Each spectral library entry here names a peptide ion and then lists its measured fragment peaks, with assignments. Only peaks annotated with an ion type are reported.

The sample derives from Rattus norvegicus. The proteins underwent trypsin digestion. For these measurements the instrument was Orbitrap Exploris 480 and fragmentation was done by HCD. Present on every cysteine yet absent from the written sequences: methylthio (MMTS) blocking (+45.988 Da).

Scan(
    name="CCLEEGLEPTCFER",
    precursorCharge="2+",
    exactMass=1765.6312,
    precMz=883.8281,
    x=[120.08,175.12,215.14,235.09,243.13,259.09,263.09,271.01,299.00,304.16,316.12,372.18,392.13,412.09,429.20,451.23,513.14,541.13,600.23,701.28,709.19,727.19,780.31,781.31,798.33,840.27,909.36,927.37,1040.45,1097.47,1226.52,1355.56,1468.65],
    rel_int=[7,13,4,2,13,5,4,14,40,3,2,7,4,16,4,4,4,9,3,2,2,5,2,3,100,3,5,50,17,66,45,21,4],
    annotation=["immonium F","y1","internal-LE-CO","internal-CL-CO","internal-LE","internal-EE","internal-CL","a2","b2","y2","internal-EEG","internal-LEE","internal-CLE","b3","internal-LEEG","y3","a4","b4","y4","y5","b6-H2O","b6","y6-H2O","y6-NH3","y6","b7","y7-H2O","y7","y8","y9","y10","y11","y12"]
)
Est. probability: 99%

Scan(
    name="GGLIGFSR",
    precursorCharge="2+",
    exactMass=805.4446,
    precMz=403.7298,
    x=[112.09,115.05,120.08,143.12,158.09,171.11,175.12,200.14,228.13,245.12,262.15,290.17,409.22,448.23,449.22,466.24,579.32,692.41],
    rel_int=[1,2,9,1,2,2,10,3,28,5,3,3,7,2,3,100,45,2],
    annotation=["immonium R-NH3","b2","immonium F","internal-GL-CO","y1-NH3","internal-GL","y1","a3","b3","y2-NH3","y2","y5++","y3","y4-H2O","y4-NH3","y4","y5","y6"]
)
Est. probability: 99%

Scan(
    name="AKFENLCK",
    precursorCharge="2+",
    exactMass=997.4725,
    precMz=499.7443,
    x=[120.08,129.10,130.09,147.11,183.11,200.14,296.11,329.19,347.21,357.18,391.16,409.19,455.71,464.22,476.25,490.74,504.25,506.21,523.23,573.27,634.26,652.28,703.38,781.34,782.32,799.35],
    rel_int=[12,100,6,11,4,14,7,2,2,1,9,3,5,10,4,1,4,1,5,1,1,8,2,1,1,61],
    annotation=["immonium F","y1-H2O","y1-NH3","y1","b2-NH3","b2","y2","b3-H2O","b3","internal-ENL","internal-FEN","y3","y7-NH3++","y7++","b4","p-H2O++","internal-FENL","y4-NH3","y4","b5-NH3","y5-H2O","y5","b6","y6-H2O","y6-NH3","y6"]
)
Est. probability: 99%

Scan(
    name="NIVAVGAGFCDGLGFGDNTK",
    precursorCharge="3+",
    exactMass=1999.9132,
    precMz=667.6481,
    x=[120.08,129.07,129.10,130.09,143.12,147.11,171.11,177.10,185.17,186.09,200.14,205.10,213.16,228.13,230.11,248.16,265.03,285.16,299.17,322.05,327.20,333.16,362.20,370.25,398.24,477.23,497.31,517.23,534.25,554.33,625.37,681.32,682.38,720.33,721.32,738.34,851.43,908.45,1023.47,1150.50,1154.47,1172.47,1376.56,1504.62],
    rel_int=[62,2,8,3,10,8,12,11,3,4,61,5,2,42,3,4,2,2,5,6,22,3,10,3,23,5,8,2,35,4,4,23,8,6,6,100,8,16,14,6,3,15,5,3],
    annotation=["immonium F","internal-GA","y1-H2O","y1-NH3","internal-VA-CO","y1","internal-VA","internal-GF-CO","internal-IV-CO","internal-GAG","a2","internal-GF","internal-IV","b2","y4-H2O++","y2","internal-CD","internal-VGAG","internal-AVGA","internal-CDG","b3","internal-GAGF","y3","a4","b4","y4","b5","y5-NH3","y5","b6","b7","y6","b8","y7-H2O","y7-NH3","y7","y8","y9","y10","b12","y11-H2O","y11","y13","y15"]
)
Est. probability: 99%